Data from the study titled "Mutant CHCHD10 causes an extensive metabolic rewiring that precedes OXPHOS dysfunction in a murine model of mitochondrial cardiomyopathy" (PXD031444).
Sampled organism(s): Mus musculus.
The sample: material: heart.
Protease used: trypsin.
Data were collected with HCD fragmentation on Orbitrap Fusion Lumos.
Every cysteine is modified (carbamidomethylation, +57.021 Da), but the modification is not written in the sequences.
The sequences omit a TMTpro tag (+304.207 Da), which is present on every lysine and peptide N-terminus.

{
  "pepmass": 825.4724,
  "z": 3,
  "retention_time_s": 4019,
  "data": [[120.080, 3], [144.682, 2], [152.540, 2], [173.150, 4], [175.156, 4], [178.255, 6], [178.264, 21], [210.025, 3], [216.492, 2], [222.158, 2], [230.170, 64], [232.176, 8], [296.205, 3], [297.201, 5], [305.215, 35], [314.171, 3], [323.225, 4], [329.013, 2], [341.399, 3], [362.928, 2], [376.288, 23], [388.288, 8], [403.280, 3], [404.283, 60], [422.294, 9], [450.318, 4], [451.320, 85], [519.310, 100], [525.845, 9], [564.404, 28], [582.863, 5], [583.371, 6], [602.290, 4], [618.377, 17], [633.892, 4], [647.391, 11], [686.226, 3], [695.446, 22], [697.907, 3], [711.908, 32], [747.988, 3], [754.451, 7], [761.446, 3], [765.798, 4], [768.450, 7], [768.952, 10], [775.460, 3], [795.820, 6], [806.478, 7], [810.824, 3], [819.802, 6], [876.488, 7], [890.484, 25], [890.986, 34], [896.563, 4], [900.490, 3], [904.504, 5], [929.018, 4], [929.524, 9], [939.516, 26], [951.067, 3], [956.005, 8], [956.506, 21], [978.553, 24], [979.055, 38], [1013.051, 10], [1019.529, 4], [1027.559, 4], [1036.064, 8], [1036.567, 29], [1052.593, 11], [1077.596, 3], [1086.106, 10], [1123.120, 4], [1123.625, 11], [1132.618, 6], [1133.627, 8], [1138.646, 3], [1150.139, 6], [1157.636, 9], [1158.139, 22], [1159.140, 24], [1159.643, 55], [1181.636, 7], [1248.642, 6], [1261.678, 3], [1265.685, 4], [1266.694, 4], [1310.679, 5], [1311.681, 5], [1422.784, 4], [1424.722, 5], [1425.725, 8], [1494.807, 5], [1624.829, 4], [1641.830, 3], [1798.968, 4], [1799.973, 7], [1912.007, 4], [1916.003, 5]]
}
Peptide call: VN[+0.9840]VKNEEIDEMIK
Probability: 0.99
Next best: none
PTMs: deamidation on N2
Error: +1.4 ppm
Explained intensity: 58%
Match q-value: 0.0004
Protein match: Myosin regulatory light chain 2, ventricular/cardiac muscle isoform (Myl2, P51667)
Residues: 59-71
Observed mass: 2473.395 Da
Residues whose order the peaks leave open: D9-E10
What each peak is:
  305.215 cleaved tag
  376.288 a(1)
  404.283 b(1)
  451.320 y(1)
  519.310 b(2)
  525.845 b(4)++
  564.404 y(2)
  582.863 b(5)++
  583.371 b(5)++ isotope
  618.377 b(3)
  647.391 b(6)++
  695.446 y(3)
  711.908 b(7)++
  761.446 int. N[+0.9840]VKN
  768.450 b(8)++
  768.952 b(8)++ isotope
  775.460 int. VKNE
  806.478 y(4)-H2O
  819.802 precursor-NH3+++
  890.484 b(10)++
  890.986 b(10)++ isotope
  929.018 y(10)++
  929.524 y(10)++ isotope
  939.516 y(5)
  956.005 b(11)++
  978.553 y(11)++
  979.055 y(11)++ isotope
  1027.559 y(12)-NH3++
  1036.064 y(12)++
  1052.593 y(6)
  1181.636 y(7)
  1310.679 y(8)
  1311.681 y(8) isotope
  1424.722 y(9)
  1425.725 y(9) isotope